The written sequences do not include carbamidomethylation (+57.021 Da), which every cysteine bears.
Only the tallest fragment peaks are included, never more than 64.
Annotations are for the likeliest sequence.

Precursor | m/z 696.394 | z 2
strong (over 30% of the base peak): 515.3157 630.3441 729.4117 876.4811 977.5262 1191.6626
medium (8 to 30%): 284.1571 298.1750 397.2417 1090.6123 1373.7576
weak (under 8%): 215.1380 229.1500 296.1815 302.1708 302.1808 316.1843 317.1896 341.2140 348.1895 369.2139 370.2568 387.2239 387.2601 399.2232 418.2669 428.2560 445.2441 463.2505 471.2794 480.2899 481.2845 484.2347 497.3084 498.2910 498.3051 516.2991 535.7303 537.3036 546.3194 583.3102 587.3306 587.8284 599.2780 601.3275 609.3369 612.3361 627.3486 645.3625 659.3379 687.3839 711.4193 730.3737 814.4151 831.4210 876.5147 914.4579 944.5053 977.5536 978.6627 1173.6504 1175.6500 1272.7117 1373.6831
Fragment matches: y4 = 418.2669, y5 = 515.3157, y6 = 630.3441, y7 = 729.4117, y8 = 876.4811, y9 = 977.5262, y10 = 1090.6123, y11 = 1191.6626, b3 = 302.1708, b5 = 516.2991, y5-H2O = 497.3084, y6-H2O = 612.3361, y11-H2O = 1173.6504, y11-H2O++ = 587.3306, y12-H2O = 1272.7117, b3-H2O = 284.1571, b4-H2O = 397.2417, b5-H2O = 498.2910, b6-H2O = 645.3625, prec-H2O++ = 687.3839, int. TL = 215.1380, int. TLT-H2O = 298.1750, int. TLT = 316.1843, int. TFV = 348.1895, int. PTGI = 369.2139, int. TLTF = 463.2505, y11-H2O++ isotope = 587.8284
Possible identities:
#1 TVTLTFVDPTGIK, probability 0.99
Mods: none | Calculated mass: 1390.7708 Da | Observed mass: 1390.773 Da | Order not shown by the fragments: T1-V2, T10-K13

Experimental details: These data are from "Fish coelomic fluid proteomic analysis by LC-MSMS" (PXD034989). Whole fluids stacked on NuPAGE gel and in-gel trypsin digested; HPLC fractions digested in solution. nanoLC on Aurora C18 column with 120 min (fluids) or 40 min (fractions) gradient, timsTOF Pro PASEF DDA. The digestion used trypsin. The peptides were measured on timsTOF Pro.